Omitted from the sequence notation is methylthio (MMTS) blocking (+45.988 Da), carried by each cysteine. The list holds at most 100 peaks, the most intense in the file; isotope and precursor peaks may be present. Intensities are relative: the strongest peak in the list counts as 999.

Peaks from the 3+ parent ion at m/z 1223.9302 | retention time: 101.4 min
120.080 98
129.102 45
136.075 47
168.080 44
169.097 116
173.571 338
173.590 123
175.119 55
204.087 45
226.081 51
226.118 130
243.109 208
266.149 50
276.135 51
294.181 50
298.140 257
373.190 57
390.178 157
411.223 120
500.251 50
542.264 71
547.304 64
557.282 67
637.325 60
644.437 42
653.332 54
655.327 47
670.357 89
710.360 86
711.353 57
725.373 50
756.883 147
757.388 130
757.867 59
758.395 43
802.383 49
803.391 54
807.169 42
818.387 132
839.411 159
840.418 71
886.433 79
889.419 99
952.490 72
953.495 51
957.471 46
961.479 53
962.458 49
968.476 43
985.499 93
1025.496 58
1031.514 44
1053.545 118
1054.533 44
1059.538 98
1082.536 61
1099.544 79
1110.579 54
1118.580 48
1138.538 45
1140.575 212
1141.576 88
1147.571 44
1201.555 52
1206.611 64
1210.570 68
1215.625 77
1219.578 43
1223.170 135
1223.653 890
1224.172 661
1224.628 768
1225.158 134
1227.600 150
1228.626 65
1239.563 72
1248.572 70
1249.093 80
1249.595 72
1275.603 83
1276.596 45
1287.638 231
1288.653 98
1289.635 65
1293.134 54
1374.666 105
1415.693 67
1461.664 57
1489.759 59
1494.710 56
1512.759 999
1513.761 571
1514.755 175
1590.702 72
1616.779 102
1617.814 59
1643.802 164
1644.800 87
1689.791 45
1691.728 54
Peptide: NQFPPAYAGISEVNQPAELMPQFSTIEYMIQR
Match confidence: confident
Elemental formula: C165H249N41O50S2; Precursor mass error: +1.2 ppm; Explained intensity: 49%; Cleavages seen: 20 of 31; Protein match: Protein transport protein Sec23B (Sec23b, Q9D662); Protein's organism: Mus musculus
Fragment matches:
* 120.080 = imm. F
* 136.075 = imm. Y
* 169.097 = internal PA
* 175.119 = y1
* 226.081 = b2-NH3
* 226.118 = internal QP
* 243.109 = b2
* 266.149 = internal PPA
* 276.135 = internal QF
* 298.140 = internal PAE
* 373.190 = internal QFP
* 390.178 = b3
* 411.223 = internal PAEL
* 500.251 = internal PPAYA
* 542.264 = internal PAELM
* 547.304 = y4
* 655.327 = b6
* 710.360 = y5
* 756.883 = y12++
* 757.388 = y12++ M+1
* 818.387 = b7
* 839.411 = y6
* 840.418 = y6 M+1
* 889.419 = b8
* 952.490 = y7
* 953.495 = y7 M+1
* 1053.545 = y8
* 1059.538 = b10
* 1082.536 = y18-H2O++
* 1140.575 = y9
* 1141.576 = y9 M+1
* 1275.603 = b12
* 1276.596 = b12 M+1
* 1287.638 = y10
* 1374.666 = b13
* 1415.693 = y11
* 1512.759 = y12
* 1513.761 = y12 M+1
* 1514.755 = y12 M+2
* 1616.779 = b15
* 1643.802 = y13
* 1644.800 = y13 M+1

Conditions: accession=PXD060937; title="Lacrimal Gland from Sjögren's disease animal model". The sample derives from Mus musculus. The sample: material: lacrimal gland; strain: NOR/LtJ (NOD-derived); health: Sjögren's disease model (dry eye); time: 38 weeks of age; extract: urea lysate, S-Trap tryptic digest. Peptides were produced with trypsin as the protease. MS/MS on Orbitrap Fusion ETD, fragmentation by HCD.